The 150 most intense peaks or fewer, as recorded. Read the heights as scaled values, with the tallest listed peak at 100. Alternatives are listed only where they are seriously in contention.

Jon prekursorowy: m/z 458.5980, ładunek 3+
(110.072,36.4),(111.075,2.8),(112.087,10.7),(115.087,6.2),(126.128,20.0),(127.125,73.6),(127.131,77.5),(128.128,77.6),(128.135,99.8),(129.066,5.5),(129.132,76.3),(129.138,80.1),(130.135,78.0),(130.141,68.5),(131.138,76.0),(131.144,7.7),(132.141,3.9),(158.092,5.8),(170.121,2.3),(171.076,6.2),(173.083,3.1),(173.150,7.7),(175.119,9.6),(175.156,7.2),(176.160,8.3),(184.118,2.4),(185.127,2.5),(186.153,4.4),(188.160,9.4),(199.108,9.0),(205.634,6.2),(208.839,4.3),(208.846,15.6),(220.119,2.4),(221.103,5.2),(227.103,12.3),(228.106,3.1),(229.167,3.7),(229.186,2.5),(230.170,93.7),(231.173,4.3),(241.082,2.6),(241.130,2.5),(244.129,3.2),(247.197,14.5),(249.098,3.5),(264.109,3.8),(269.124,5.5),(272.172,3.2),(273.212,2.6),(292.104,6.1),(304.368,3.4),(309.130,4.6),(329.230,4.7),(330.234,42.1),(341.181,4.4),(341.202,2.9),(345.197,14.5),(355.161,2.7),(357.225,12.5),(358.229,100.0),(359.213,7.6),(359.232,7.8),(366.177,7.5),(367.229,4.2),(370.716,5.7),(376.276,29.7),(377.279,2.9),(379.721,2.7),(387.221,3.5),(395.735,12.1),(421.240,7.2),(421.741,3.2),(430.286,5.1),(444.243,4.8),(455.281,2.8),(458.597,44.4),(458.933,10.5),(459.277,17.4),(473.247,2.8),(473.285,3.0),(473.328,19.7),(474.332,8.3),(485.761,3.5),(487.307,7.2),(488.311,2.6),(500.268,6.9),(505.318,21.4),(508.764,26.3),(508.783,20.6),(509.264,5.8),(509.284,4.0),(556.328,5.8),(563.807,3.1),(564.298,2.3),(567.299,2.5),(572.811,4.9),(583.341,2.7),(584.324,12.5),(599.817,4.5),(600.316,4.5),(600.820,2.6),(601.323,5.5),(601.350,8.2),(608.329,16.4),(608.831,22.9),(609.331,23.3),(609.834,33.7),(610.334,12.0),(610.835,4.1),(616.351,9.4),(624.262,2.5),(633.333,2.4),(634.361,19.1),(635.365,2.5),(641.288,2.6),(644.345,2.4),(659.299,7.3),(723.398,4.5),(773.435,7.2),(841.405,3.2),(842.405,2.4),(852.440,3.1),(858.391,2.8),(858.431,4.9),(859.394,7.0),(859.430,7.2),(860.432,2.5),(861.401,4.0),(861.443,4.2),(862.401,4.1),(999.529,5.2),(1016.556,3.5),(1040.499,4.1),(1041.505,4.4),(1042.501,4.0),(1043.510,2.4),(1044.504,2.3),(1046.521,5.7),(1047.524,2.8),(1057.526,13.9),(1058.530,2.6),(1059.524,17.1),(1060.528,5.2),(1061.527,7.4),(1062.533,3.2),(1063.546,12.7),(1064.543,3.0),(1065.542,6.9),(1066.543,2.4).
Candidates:
1. (tmt)-QPEREEK(tmt)	confident
Formula: C53[13C]8H102N14[15N]2O19; Theoretical neutral mass: 1372.7716 Da; Precursor error: +0.4 ppm; Backbone bonds with an ion: 6 of 6; Precursor neutral mass: 1372.772 Da
Labelled peaks: 112.087 R-NH3 immonium | 126.128 reporter ion | 127.125 reporter ion | 127.131 reporter ion | 128.128 reporter ion | 128.135 reporter ion | 129.132 reporter ion | 129.138 reporter ion | 130.135 reporter ion | 130.141 reporter ion | 131.138 reporter ion | 131.144 reporter ion | 132.141 reporter ion M+1 | 230.170 cleaved tag | 231.173 cleaved tag M+1 | 330.234 a1 | 358.229 b1 | 359.232 b1 M+1 | 370.716 b4++ | 376.276 y1 | 377.279 y1 M+1 | 387.221 y4-NH3++ | 395.735 y4++ | 455.281 b2 | 458.597 p+++ | 458.933 p+++ M+1 | 487.307 y2-H2O | 488.311 y2-H2O M+1 | 500.268 y6-NH3++ | 505.318 y2 | 508.783 y6++ | 509.284 y6++ M+1 | 556.328 a3 | 567.299 b3-NH3 | 584.324 b3 | 616.351 y3-H2O | 634.361 y3 | 635.365 y3 M+1 | 641.288 int. PEREE | 723.398 b4-NH3 | 773.435 y4-NH3 | 852.440 b5-NH3 | 999.529 y6-NH3 | 1016.556 y6

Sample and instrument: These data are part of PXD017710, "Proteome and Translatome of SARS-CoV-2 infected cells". Sample from Homo sapiens. Recorded for this sample: run type: fraction series; material: cells; fraction: 1. Digested with trypsin. Recorded with HCD fragmentation (instrument: Q Exactive HF).